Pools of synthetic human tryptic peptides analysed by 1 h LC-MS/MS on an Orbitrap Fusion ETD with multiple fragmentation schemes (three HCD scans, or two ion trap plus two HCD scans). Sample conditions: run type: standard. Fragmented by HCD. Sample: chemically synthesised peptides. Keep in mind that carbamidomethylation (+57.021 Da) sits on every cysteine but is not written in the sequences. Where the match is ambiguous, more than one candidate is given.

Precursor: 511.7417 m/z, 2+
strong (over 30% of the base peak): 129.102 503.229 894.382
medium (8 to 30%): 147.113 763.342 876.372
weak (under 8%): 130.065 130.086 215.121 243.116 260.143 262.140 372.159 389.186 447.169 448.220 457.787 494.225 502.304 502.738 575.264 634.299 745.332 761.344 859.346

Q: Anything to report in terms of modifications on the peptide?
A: Modifications to report: none.

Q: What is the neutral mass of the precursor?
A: Multiplying (m/z − 1.00728) by 2 gives a neutral mass of 1021.469 Da.

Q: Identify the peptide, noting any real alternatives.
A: KMEWWDK
Certainty: 99%
Lower-ranked matches: -

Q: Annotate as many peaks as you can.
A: 503.23 prec-NH3^2; 129.10 y1-H2O; 894.38 y6; 763.34 y5; 147.11 y1; 876.37 b6; 634.30 y4; 262.14 y2; 502.74 prec-H2O^2; 448.22 y3; 130.09 y1-NH3; 389.19 b3; 260.14 b2; 243.12 b2-NH3; 761.34 b5; 575.26 b4; 745.33 y5-H2O; 859.35 b6-NH3; 447.17 MEW internal; 372.16 b3-NH3

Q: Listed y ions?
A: y1, y2, y3, y4, y5 and y6.

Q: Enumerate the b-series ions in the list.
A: b2, b3, b4, b5 and b6.

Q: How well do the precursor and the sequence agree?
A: Theoretical m/z = 511.7418, thus error = -0.3 ppm.

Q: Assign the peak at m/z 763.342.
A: m/z 763.342 corresponds to y5, i.e. the last 5 residues (EWWDK), charge 1+.